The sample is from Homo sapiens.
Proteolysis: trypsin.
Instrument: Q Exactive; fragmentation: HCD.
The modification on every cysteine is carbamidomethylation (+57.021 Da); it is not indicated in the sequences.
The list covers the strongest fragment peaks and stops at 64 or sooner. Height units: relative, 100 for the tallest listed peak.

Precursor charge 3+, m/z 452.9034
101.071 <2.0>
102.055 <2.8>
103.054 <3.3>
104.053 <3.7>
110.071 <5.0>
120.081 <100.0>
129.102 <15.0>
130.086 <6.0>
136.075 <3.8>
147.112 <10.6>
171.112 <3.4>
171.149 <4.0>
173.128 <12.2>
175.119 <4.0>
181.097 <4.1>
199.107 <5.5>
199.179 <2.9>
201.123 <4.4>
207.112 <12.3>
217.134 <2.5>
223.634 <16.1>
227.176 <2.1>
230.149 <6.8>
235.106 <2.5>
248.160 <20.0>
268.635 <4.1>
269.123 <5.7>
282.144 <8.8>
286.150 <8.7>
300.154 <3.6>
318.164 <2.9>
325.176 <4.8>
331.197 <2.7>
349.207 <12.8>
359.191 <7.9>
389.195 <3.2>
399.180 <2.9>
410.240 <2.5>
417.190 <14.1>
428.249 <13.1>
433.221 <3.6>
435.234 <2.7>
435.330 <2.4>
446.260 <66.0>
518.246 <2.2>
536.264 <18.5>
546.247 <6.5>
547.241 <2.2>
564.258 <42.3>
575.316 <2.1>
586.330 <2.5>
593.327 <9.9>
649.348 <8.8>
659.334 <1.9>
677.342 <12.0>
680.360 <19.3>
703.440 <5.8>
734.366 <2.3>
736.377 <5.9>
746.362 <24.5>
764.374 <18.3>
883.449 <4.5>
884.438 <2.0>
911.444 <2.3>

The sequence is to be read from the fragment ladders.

Precursor: m/z 452.9034; charge: 3+; neutral mass: 1355.688 Da.

y series, read from the C-terminus, beginning at water plus a proton (19.018):
y1 147.112: +128.094 = K
y2 248.160: +101.048 = T
y3 349.207: +101.047 = T
y4 446.260: +97.053 = P
y5 593.327: +147.067 = F
y6 680.360: +87.033 = S
Spacing between the final y ion and MH+: 676.34 = a gap that this step does not resolve

b series, read from the N-terminus, starting from a proton (1.007):
b2 286.150: +285.143 = perhaps E + R, or V + W (order unknown)
b3 417.190: +131.040 = M
b4 564.258: +147.068 = F
b5 677.342: +113.084 = L/I
b6 764.374: +87.032 = S
b7 911.444: +147.070 = F

These singly charged ions give only part of the sequence: (285.143 Da)MFLSFPTTK. L stands for leucine or isoleucine, which have the same mass.

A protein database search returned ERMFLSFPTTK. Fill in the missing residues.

ER weighs 285.144, for the gap of 285.143.
The peptide's calculated mass is 1355.691 Da.

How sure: confident
Fragment assignments: F immonium at 120.081, y(4) at 446.260, b(4) at 564.258, b(6)-H2O at 746.362, y(2) at 248.160, y(6) at 680.360, a(4) at 536.264, b(6) at 764.374, y(4) 2+ at 223.634, y(1)-H2O at 129.102, b(3) at 417.190, y(4)-H2O at 428.249, y(3) at 349.207, internal SF-CO at 207.112, internal LS-CO at 173.128, b(5) at 677.342, y(1) at 147.112, y(5) at 593.327, internal PTT-H2O at 282.144, a(5) at 649.348, b(2) at 286.150, y(2)-H2O at 230.149, b(4)-H2O at 546.247, y(1)-NH3 at 130.086, a(6) at 736.377, b(2)-NH3 at 269.123, internal PT at 199.107, a(7) at 883.449, internal LS at 201.123, internal PT-H2O at 181.097, M immonium at 104.053, internal PTT at 300.154, internal PT-CO at 171.112, a(3) at 389.195, b(3)-H2O at 399.180, a(1) at 102.055, y(3)-H2O at 331.197, internal SF at 235.106, b(7) at 911.444, y(5)-H2O at 575.316, b(5)-H2O at 659.334